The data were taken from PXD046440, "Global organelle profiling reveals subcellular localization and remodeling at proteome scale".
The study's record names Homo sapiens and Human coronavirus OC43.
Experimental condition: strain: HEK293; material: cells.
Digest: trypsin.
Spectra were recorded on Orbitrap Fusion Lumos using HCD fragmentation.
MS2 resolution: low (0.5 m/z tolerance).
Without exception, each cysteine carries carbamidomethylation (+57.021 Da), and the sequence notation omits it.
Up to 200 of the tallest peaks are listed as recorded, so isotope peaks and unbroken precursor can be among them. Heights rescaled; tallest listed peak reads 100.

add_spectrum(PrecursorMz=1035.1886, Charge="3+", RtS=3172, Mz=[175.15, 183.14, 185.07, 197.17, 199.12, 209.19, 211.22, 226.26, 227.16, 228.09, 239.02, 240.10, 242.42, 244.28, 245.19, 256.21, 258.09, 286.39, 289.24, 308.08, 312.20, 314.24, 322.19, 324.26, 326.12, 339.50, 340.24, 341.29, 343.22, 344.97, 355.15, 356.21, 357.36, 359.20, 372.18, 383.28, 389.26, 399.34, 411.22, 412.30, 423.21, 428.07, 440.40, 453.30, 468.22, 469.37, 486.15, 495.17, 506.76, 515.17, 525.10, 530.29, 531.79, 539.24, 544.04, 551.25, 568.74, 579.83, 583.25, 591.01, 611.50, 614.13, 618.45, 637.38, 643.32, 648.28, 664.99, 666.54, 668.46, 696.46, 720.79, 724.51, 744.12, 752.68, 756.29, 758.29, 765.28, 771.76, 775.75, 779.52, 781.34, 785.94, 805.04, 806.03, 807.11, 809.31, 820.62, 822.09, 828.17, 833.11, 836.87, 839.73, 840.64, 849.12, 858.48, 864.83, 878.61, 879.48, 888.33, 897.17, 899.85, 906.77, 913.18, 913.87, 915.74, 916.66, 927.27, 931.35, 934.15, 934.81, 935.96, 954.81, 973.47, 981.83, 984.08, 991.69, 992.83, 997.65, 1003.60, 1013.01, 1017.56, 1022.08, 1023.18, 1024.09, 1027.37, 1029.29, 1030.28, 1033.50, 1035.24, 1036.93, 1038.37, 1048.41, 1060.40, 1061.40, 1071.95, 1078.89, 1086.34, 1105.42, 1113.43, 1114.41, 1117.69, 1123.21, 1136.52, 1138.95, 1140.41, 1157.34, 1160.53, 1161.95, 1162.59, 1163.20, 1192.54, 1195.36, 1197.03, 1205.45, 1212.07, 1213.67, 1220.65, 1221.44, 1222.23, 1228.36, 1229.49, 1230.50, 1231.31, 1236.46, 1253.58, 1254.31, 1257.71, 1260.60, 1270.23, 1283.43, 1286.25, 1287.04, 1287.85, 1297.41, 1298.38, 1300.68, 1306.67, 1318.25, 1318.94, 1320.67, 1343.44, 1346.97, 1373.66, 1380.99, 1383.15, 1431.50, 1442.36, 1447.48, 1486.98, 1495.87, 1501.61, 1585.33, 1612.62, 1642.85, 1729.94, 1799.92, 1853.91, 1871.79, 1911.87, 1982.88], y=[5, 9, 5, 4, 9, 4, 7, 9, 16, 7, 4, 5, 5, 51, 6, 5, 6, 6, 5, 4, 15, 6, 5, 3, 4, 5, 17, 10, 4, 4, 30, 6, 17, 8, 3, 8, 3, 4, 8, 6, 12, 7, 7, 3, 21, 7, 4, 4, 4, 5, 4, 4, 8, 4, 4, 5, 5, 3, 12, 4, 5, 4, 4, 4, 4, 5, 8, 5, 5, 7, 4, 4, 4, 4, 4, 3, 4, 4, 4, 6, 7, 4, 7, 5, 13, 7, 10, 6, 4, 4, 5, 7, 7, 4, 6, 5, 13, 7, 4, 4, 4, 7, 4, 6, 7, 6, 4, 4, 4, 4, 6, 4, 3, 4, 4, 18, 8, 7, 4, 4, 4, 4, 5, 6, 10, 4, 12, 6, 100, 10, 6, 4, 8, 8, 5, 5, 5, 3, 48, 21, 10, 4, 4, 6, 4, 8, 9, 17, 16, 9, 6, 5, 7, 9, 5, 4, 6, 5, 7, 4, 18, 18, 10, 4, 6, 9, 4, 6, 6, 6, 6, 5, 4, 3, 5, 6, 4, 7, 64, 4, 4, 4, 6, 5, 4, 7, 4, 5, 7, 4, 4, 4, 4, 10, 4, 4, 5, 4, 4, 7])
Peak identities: a2 = 183.14; b2 = 211.22; y2-H2O = 226.26; y2-NH3 = 227.16; y2 = 244.28; a3 = 312.20; b3 = 340.24; y3 = 357.36; b4 = 468.22; y5 = 583.25; y6 = 696.46; b7 = 779.52; b8 = 878.61; b8 isotope = 879.48; b19²⁺ = 1027.37; y20²⁺ = 1113.43; y21²⁺ = 1163.20; y22²⁺ = 1220.65; y23²⁺ = 1270.23; y24²⁺ = 1318.94; y26²⁺ = 1447.48; y27²⁺ = 1495.87; y16 = 1799.92
Putative IDs:
  LPEQPVDVPSEIADSSMTRPQ[+0.9840]ELPELPK (0.65)
  LPEQPVDVPSEIADSSMTRPQELPELPK at M+1 (0.10)
Neutral mass: 3102.544 Da